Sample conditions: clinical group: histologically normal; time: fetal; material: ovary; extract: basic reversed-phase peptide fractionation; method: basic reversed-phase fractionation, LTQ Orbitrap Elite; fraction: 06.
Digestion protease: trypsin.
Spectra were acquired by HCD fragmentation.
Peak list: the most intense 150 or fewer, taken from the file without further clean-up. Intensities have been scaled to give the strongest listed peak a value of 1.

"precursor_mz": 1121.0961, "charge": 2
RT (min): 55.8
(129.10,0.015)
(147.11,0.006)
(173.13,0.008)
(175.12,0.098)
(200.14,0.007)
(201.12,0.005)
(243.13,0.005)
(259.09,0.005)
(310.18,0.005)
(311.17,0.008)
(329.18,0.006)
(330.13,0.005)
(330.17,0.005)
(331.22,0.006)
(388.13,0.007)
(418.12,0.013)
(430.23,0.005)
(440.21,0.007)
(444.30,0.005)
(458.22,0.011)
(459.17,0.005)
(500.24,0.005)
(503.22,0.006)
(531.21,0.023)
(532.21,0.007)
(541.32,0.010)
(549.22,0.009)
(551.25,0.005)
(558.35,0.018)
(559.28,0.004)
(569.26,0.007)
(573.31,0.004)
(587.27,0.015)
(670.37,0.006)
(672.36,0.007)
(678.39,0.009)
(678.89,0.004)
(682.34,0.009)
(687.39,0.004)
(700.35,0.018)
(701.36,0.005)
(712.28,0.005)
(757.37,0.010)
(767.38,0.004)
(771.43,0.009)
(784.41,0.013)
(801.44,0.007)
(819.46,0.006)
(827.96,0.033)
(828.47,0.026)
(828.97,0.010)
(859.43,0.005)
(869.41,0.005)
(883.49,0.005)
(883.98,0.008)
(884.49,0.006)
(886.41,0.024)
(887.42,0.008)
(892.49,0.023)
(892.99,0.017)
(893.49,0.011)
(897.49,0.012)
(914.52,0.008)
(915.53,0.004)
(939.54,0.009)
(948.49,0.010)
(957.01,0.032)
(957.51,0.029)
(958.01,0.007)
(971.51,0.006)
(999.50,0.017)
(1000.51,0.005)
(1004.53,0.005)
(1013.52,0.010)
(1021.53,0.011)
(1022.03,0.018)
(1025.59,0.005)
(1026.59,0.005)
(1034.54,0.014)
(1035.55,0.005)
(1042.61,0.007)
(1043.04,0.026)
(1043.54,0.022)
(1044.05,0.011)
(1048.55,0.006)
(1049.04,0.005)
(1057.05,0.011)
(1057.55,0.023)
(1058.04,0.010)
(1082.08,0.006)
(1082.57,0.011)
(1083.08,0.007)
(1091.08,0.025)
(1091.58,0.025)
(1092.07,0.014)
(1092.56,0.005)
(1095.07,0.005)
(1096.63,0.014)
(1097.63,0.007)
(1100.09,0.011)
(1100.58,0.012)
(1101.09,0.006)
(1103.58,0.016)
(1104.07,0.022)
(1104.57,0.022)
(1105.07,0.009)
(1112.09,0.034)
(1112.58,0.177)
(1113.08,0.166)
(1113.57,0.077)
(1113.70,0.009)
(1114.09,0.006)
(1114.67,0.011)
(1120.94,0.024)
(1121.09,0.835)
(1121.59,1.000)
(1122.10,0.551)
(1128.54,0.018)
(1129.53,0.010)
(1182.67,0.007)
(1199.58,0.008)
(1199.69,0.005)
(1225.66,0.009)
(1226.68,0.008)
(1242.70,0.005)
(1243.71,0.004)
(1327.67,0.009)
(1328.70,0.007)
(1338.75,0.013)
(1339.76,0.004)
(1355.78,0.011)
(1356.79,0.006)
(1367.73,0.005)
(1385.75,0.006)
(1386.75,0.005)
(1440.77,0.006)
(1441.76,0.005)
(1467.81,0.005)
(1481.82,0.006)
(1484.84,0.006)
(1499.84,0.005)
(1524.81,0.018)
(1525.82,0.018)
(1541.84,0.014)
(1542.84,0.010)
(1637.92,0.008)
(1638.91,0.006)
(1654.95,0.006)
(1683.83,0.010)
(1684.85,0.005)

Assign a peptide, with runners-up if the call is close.
KAEEELGELEAKLNENLRR, confident, 99%

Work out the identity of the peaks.
y1 +R = 175.12, y2 +R = 331.22, y3 +L = 444.30, y4 +N = 558.35, y5 +E = 687.39, y6 +N = 801.44, y7 +L = 914.52, y8 +K = 1042.61, y10 +EA = 1242.70, y11 +L = 1355.78, y11^2 = 678.39, y13 +GE = 1541.84, y13^2 = 771.43, y14^2 +L = 827.96, y15^2 +E = 892.49, y16^2 +E = 957.01, y17^2 +E = 1021.53, y18^2 +A = 1057.05, b2 +KA = 200.14, b3 +E = 329.18, b4 +E = 458.22, b5 +E = 587.27, b6 +L = 700.35, b7 +G = 757.37, b8 +E = 886.41, b9 +L = 999.50, b10 +E = 1128.54, b11 +A = 1199.58, b12 +K = 1327.67, b13 +L = 1440.77, b15 +NE = 1683.83, y4-17 = 541.32, y5-17 = 670.37, y6-17 = 784.41, y7-17 = 897.49, y8-17 = 1025.59, y9-17 = 1096.63, y10-17 = 1225.66, y11-17 = 1338.75, y13-17 = 1524.81, y14-17^2 = 819.46, y15-18^2 = 883.49, y15-17^2 = 883.98, y16-17^2 = 948.49, b3-18 = 311.17, b4-18 = 440.21, b5-18 = 569.26, b6-18 = 682.34, a4 = 430.23, a5 = 559.28, a6 = 672.36, a9 = 971.51, precursor-18^2 = 1112.09, precursor-17^2 = 1112.58, precursor^2 = 1121.09, internal EL = 243.13, internal EE = 259.09, internal AEE = 330.13, internal EEE = 388.13, internal AEEE = 459.17, y11^2 isotope = 678.89, b6 isotope = 701.36, y14^2 isotope = 828.47, y14^2 2nd isotope = 828.97, y15-17^2 isotope = 884.49, b8 isotope = 887.42, y15^2 isotope = 892.99, y15^2 2nd isotope = 893.49, y7 isotope = 915.53, y16^2 isotope = 957.51, y16^2 2nd isotope = 958.01, y17^2 isotope = 1022.03, y8-17 isotope = 1026.59, y18^2 isotope = 1057.55, y18^2 2nd isotope = 1058.04, y9-17 isotope = 1097.63, precursor-17^2 isotope = 1113.08, precursor^2 isotope = 1121.59, precursor^2 2nd isotope = 1122.10, b10 isotope = 1129.53, y10 isotope = 1243.71, b13 isotope = 1441.76, y13-17 isotope = 1525.82, y13 isotope = 1542.84